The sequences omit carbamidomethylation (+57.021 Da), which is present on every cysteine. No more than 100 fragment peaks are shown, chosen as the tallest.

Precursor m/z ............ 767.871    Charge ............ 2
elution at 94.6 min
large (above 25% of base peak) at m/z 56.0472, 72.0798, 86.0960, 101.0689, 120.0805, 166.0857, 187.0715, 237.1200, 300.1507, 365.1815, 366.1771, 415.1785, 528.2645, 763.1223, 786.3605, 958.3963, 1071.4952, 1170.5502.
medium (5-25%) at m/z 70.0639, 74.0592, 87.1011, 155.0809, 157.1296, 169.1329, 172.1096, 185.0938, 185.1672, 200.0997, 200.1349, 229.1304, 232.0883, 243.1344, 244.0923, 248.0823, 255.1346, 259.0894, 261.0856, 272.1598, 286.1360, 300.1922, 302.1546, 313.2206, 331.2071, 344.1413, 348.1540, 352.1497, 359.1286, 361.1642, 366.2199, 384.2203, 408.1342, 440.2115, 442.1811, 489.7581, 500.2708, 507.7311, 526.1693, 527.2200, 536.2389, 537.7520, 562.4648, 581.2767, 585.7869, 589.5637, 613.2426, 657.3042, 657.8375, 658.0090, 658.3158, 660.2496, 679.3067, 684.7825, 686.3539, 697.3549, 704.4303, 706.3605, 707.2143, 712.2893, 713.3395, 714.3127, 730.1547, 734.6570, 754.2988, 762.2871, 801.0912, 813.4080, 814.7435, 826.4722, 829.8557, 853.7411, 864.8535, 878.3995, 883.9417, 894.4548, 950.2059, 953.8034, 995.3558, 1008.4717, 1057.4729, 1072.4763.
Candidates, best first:
1. DALDIEEGDLVQAF (99%)
Modified residues: none
Theoretical neutral mass: 1533.7199 Da
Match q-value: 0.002
Organism: Haloferax mediterranei
Cleavage: one end was not made by the enzyme
Peak identities: 72.0798 (Imm-V), 86.0960 (Imm-L/I), 120.0805 (Imm-F), 166.0857 (y1), 187.0715 (b2), 237.1200 (y2), 272.1598 (a3), 300.1507 (b3), 348.1540 (y3-NH3), 365.1815 (y3), 415.1785 (b4), 500.2708 (a5), 528.2645 (b5), 657.3042 (b6), 786.3605 (b7), 958.3963 (b9), 1071.4952 (b10), 1170.5502 (b11)

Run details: Biological source: Haloferax mediterranei ATCC 33500. Experimental condition: strain: R-4 (ATCC 33500); material: membrane fraction (detergent micelles); genotype: wild type; treatment: anaerobic with 50 mM nitrate (denitrifying); time: 6 days anaerobic incubation; medium: 20% salt water with 0.5% yeast extract; extract: Triton X-100 solubilised membrane proteins; method: reversed-phase peptide LC, positive ESI QTOF, Auto MS/MS. The digesting enzyme was trypsin. Ion dissociation was performed by CID.